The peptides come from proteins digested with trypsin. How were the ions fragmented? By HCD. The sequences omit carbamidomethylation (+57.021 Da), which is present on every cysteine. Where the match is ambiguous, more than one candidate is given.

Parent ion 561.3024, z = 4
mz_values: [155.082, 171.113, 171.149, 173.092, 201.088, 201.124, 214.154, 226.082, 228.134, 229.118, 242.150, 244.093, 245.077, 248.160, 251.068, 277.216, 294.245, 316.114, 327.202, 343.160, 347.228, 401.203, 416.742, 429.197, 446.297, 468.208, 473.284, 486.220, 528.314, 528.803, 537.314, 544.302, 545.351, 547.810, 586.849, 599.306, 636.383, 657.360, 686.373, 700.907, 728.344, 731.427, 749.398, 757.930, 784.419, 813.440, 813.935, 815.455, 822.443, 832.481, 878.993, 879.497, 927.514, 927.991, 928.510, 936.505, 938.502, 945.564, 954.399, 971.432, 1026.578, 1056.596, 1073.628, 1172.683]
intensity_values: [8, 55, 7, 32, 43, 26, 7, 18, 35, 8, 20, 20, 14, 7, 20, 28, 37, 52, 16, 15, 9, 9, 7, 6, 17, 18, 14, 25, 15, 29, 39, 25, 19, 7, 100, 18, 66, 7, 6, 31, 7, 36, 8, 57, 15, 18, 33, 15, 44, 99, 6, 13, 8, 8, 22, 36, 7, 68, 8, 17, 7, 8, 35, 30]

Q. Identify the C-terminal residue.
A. Lysine, i.e. K.

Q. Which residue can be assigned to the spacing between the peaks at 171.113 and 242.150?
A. The interval measures 71.037 and matches alanine (A), residue mass 71.037.

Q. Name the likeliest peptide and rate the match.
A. {"GLAEDIENEVVQITWNRKK": "99%"}

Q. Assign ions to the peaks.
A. y4 (545.351), y5 (731.427), y6 (832.481), y6²⁺ (416.742), y7 (945.564), y7²⁺ (473.284), y8 (1073.628), y8²⁺ (537.314), y9 (1172.683), y9²⁺ (586.849), y10²⁺ (636.383), y11²⁺ (700.907), y12²⁺ (757.930), y13²⁺ (822.443), y14²⁺ (878.993), y15²⁺ (936.505), b2 (171.113), b3 (242.150), b5 (486.220), b6 (599.306), b7 (728.344), b9 (971.432), y6-NH3 (815.455), y8-NH3 (1056.596), y8-H2O²⁺ (528.314), y8-NH3²⁺ (528.803), y13-H2O²⁺ (813.440), y13-NH3²⁺ (813.935), y15-NH3²⁺ (927.991), b5-H2O (468.208), b9-NH3 (954.399), a3 (214.154), internal AE-CO (173.092), internal AE (201.088), internal DI-CO (201.124), internal EN-H2O (226.082), internal VQ (228.134), internal DI (229.118), internal EN (244.093), internal ED (245.077), internal AED (316.114), internal VVQ (327.202), internal NEV (343.160), internal LAED (429.197), y14²⁺+i (879.497)

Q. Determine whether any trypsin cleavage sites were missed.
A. Missed cleavage count: 2; located after R17 and K18.